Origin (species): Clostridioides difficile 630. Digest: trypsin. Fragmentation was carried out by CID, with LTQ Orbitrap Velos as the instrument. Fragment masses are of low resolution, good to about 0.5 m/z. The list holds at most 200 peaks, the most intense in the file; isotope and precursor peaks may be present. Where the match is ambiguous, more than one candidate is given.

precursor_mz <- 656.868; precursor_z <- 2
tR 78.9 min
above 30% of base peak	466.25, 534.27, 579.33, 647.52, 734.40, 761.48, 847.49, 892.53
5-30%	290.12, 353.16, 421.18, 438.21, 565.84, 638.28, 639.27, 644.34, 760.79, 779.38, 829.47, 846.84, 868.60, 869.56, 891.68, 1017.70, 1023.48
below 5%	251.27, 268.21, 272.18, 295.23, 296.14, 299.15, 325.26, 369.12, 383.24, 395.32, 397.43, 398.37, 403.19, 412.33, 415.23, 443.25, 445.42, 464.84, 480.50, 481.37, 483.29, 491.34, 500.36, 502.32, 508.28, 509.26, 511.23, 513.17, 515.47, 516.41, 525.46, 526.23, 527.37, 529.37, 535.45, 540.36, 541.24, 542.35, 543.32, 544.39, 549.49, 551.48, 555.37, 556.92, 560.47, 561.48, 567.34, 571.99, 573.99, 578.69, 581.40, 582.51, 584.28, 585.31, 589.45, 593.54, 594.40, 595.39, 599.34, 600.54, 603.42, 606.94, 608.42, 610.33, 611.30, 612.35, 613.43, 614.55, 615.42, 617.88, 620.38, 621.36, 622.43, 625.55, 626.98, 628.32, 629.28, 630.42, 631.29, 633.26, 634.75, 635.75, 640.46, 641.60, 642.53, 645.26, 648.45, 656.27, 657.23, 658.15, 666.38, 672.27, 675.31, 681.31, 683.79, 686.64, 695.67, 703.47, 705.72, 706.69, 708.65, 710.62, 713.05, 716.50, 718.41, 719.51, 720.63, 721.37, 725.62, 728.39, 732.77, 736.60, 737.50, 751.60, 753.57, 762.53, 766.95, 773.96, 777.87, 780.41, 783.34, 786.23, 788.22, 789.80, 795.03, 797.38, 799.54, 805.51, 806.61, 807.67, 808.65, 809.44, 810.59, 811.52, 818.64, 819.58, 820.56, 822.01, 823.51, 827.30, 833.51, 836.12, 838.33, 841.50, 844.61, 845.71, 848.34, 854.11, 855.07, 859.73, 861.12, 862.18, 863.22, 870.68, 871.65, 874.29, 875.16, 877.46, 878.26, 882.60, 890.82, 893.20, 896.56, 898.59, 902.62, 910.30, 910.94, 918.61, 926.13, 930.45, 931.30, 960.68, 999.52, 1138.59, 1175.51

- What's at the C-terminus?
  It is arginine (R).

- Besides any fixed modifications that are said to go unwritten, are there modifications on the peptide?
  Yes: cyclisation to pyroglutamate on the N-terminus.

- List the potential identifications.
  [-17.0265]-QALGILSILMDR [0.99]

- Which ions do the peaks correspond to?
  290.12 y2+; 296.14 b3+; 353.16 b4+; 421.18 y3+; 438.21 a5+; 466.25 b5+; 509.26 y9++; 534.27 y4+; 535.45 y4+ 13C; 565.84 y10++; 579.33 b6+; 638.28 a7+; 666.38 b7+; 716.50 y6-H2O+; 734.40 y6+; 761.48 b8-H2O+; 762.53 b8-H2O+ 13C; 779.38 b8+; 780.41 b8+ 13C; 829.47 y7-H2O+; 847.49 y7+; 848.34 y7+ 13C; 892.53 b9+; 960.68 y8+; 1017.70 y9+; 1023.48 b10+; 1138.59 b11+